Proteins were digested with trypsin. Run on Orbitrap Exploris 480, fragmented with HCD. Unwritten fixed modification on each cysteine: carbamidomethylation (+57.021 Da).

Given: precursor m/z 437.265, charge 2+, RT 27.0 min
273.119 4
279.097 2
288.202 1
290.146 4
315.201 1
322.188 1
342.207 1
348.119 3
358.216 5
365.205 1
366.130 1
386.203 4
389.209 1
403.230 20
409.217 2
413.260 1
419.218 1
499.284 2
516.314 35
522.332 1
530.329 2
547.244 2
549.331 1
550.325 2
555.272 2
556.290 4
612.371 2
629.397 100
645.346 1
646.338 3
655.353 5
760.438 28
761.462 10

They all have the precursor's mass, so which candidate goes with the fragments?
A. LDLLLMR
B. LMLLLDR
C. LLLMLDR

The answer is B.

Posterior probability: 99%
Peak annotations: y5 = 629.397, y4 = 516.314, y6 = 760.438, y3 = 403.230, b3 = 358.216, y3-NH3 = 386.203, y2 = 290.146, y2-NH3 = 273.119, y5-NH3 = 612.371, y4-NH3 = 499.284, y5²⁺ = 315.201